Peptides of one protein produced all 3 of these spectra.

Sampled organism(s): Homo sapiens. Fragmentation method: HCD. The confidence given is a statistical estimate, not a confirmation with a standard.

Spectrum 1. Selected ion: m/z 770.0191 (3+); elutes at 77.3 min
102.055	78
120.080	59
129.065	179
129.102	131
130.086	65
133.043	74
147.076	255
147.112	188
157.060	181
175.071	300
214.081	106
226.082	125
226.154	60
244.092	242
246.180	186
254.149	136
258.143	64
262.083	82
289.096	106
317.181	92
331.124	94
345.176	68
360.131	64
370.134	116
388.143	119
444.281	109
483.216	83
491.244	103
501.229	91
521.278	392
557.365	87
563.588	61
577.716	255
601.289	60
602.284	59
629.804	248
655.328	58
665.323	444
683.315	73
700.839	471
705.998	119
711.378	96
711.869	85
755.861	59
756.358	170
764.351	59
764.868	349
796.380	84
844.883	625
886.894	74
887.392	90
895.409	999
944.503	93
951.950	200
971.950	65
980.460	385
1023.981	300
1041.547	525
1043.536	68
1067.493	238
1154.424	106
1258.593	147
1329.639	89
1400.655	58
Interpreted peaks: 147.11 (y1 +K); 246.18 (y2 +V); 944.50 (y8); 1041.55 (y9 +P); 521.28 (y9^2); 601.29 (y10^2 +C[+57.0215]); 1258.59 (y11 +G); 629.80 (y11^2); 1329.64 (y12 +A); 665.32 (y12^2); 700.84 (y13^2 +A); 764.87 (y14^2 +Q); 844.88 (y15^2 +C[+57.0215]); 895.41 (y16^2 +T); 951.95 (y17^2 +L); 980.46 (y18^2 +G); 1023.98 (y19^2 +S); 1067.49 (y20^2 +S); 175.07 (b2 +SS); 887.39 (b18^2); 129.10 (y1-H2O); 130.09 (y1-NH3); 755.86 (y14-H2O^2); 756.36 (y14-NH3^2); 886.89 (y16-NH3^2); 971.95 (y18-NH3^2); 157.06 (b2-H2O); 244.09 (b3-H2O); 331.12 (b4-H2O); 388.14 (b5-H2O); 501.23 (b6-H2O); 147.08 (a2); 129.07 (AG internal); 258.14 (SGL internal); 262.08 (TC[+57.0215] internal); 289.10 (C[+57.0215]Q internal); 345.18 (SSGL internal); 360.13 (C[+57.0215]QA internal); 102.06 (immonium E); 133.04 (immonium C(cam))
Suggested sequence: SSSSGLTC[+57.0215]QAAGC[+57.0215]PPGRVC[+57.0215]EVK
Match confidence: high, 99%

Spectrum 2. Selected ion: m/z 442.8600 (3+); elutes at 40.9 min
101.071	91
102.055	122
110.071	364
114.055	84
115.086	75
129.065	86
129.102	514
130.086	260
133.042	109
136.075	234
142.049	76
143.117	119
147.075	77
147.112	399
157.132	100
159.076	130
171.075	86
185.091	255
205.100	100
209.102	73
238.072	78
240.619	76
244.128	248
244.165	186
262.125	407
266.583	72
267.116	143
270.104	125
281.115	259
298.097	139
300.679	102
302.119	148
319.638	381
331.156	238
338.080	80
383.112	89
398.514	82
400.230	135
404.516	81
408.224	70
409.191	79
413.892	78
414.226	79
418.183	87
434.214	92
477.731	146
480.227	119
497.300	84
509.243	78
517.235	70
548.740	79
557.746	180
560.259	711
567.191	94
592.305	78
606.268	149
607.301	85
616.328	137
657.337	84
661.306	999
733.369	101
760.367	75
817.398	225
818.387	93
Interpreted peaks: 147.08 (y1 +Q); 244.13 (y2 +P); 400.23 (y3 +R); 560.26 (y4 +C[+57.0215]); 661.31 (y5 +T); 331.16 (y5^2); 760.37 (y6 +V); 817.40 (y7 +G); 477.73 (y8^2 +H); 557.75 (y9^2 +C[+57.0215]); 606.27 (y10^2 +P); 404.52 (y10^3); 567.19 (b5); 129.07 (y1-H2O); 548.74 (y9-H2O^2); 185.09 (a2); 418.18 (TC[+57.0215]R internal); 101.07 (immonium Q); 110.07 (immonium H); 133.04 (immonium C(cam))
Suggested sequence: DPC[+57.0215]HGVTC[+57.0215]RPQ
Match confidence: high, 99%

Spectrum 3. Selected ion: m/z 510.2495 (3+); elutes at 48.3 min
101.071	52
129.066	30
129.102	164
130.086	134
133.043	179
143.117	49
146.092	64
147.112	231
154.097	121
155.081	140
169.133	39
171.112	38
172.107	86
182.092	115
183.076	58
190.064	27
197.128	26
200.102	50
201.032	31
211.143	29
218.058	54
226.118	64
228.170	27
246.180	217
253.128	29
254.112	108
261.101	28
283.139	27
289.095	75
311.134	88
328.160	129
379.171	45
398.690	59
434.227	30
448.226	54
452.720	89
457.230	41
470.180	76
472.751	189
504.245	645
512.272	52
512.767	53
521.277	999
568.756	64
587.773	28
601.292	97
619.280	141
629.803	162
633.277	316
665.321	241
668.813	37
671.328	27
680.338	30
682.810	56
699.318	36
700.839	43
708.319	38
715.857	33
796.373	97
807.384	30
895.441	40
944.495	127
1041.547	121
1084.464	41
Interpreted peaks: 147.11 (y1 +K); 246.18 (y2 +V); 944.50 (y8); 472.75 (y8^2); 1041.55 (y9 +P); 521.28 (y9^2); 601.29 (y10^2 +C[+57.0215]); 629.80 (y11^2 +G); 665.32 (y12^2 +A); 700.84 (y13^2 +A); 200.10 (b2 +QA); 328.16 (b4 +AG); 129.10 (y1-H2O); 130.09 (y1-NH3); 228.17 (y2-H2O); 512.27 (y9-H2O^2); 512.77 (y9-NH3^2); 182.09 (b2-H2O); 183.08 (b2-NH3); 253.13 (b3-H2O); 254.11 (b3-NH3); 311.13 (b4-NH3); 470.18 (b5-H2O); 568.76 (b11-H2O^2); 633.28 (b12-H2O^2); 682.81 (b13-H2O^2); 101.07 (a1); 172.11 (a2); 504.25 (prec-H2O^3); 129.07 (AG internal); 155.08 (PG internal); 190.06 (GC[+57.0215]-CO internal); 218.06 (GC[+57.0215] internal); 289.10 (AGC[+57.0215] internal); 699.32 (PGRVC[+57.0215]E internal); 133.04 (immonium C(cam))
Suggested sequence: QAAGC[+57.0215]PPGRVC[+57.0215]EVK
Match confidence: high, 99%

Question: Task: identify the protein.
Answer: IgGFc-binding protein (FCGBP, Q9Y6R7).